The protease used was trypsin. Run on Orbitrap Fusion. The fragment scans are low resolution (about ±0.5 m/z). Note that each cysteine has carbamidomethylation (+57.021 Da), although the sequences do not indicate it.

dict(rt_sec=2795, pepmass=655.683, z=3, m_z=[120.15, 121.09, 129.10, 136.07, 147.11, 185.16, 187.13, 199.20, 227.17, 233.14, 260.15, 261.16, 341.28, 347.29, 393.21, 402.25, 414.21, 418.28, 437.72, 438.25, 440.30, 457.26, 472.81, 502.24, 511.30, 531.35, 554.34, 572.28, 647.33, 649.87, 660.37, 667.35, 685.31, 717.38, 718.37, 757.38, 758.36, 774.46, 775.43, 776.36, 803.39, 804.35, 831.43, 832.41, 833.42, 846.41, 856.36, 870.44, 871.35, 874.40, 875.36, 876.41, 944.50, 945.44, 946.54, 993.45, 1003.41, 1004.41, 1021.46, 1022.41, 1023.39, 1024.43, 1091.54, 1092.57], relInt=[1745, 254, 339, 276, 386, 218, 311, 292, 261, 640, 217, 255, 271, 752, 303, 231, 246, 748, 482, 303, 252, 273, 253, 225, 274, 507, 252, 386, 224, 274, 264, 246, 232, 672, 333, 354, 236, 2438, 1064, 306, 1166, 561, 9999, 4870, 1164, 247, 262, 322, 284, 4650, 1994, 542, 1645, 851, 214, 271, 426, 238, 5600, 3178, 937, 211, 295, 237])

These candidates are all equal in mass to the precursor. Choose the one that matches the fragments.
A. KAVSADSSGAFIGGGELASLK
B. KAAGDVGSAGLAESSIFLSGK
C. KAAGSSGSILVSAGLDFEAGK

Option A, KAVSADSSGAFIGGGELASLK. Compare the matched b and y ions: 21 for A, 3 for B and 7 for C.

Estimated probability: 0.99
Fragment assignments:
  120.15 immonium F
  129.10 y(1)-18
  147.11 y(1)
  260.15 y(2)
  347.29 y(3)
  418.28 y(4)
  437.72 b(10)^2
  457.26 b(5)
  472.81 y(10)^2
  511.30 b(11)^2
  531.35 y(5)
  554.34 b(6)-18
  572.28 b(6)
  660.37 y(6)
  717.38 y(7)
  757.38 y(8)-17
  774.46 y(8)
  803.39 b(9)
  804.35 b(9) 13C
  831.43 y(9)
  832.41 y(9) 13C
  856.36 b(10)-18
  874.40 b(10)
  875.36 b(10) 13C
  944.50 y(10)
  945.44 y(10) 13C
  1021.46 b(11)
  1022.41 b(11) 13C
  1091.54 y(11)
  1092.57 y(11) 13C